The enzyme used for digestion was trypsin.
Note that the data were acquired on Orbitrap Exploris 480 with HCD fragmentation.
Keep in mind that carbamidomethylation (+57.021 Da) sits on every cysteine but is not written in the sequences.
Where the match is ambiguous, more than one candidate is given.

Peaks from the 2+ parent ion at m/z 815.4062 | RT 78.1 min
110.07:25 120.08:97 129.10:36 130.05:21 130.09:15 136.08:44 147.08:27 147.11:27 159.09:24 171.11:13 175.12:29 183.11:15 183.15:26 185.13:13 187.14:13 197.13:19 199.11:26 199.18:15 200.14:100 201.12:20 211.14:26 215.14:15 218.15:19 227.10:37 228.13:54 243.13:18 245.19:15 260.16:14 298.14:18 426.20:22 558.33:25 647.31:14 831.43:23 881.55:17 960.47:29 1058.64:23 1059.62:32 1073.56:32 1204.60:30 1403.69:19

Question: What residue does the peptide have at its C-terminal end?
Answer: R = arginine.

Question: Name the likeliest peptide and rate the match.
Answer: PEAQMLEAIMFGHR [90%]

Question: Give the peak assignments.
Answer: 110.07 -> imm. H | 120.08 -> imm. F | 175.12 -> y1 | 199.11 -> a2 | 227.10 -> b2 | 298.14 -> b3 | 426.20 -> b4 | 647.31 -> y5 | 831.43 -> y7 | 960.47 -> y8 | 1073.56 -> y9 | 1204.60 -> y10 | 1403.69 -> y12

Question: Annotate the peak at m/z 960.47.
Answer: It is y8 at m/z 960.47: the last 8 residues (EAIMFGHR), charge 1+.

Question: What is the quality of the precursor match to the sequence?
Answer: With a calculated m/z of 815.3974, the error comes to +10.7 ppm.

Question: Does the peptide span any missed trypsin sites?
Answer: No, none.